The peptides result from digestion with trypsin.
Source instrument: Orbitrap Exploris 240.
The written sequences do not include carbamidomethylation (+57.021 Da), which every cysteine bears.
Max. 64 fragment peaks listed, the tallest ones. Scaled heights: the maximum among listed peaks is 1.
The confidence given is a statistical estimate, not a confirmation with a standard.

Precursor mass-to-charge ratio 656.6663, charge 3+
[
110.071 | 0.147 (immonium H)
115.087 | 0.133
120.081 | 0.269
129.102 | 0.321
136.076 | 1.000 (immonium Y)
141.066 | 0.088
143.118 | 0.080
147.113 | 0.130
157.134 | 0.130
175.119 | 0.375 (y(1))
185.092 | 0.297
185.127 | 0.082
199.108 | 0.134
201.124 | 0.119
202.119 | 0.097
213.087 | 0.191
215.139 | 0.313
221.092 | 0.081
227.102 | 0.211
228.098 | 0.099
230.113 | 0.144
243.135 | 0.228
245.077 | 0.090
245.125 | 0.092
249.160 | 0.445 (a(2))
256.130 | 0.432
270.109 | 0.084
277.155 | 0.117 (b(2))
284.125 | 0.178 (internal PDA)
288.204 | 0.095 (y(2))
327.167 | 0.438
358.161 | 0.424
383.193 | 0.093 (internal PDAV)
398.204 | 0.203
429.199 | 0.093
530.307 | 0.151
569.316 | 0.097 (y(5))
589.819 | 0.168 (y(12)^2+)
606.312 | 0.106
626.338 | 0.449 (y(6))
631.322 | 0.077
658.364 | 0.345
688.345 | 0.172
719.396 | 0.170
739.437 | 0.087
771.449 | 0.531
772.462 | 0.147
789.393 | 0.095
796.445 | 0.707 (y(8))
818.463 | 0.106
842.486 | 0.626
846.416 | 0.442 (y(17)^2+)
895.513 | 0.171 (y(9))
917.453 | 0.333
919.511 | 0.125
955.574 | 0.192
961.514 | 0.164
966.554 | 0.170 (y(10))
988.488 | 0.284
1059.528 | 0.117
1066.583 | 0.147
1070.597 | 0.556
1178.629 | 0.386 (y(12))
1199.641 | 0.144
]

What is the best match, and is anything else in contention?
YLGTEPEPDAVGLGSGHIR
Confidence: almost certain, 99%
Probably co-isolated: IEDLALQNQIR [z=2] - b(2) (243.135) | b(3) (358.161) | y(4) (530.307) | y(5) (658.364) | y(6) (771.449) | y(7) (842.486) | y(8) (955.574) | y(9) (1070.597) | y(10) (1199.641)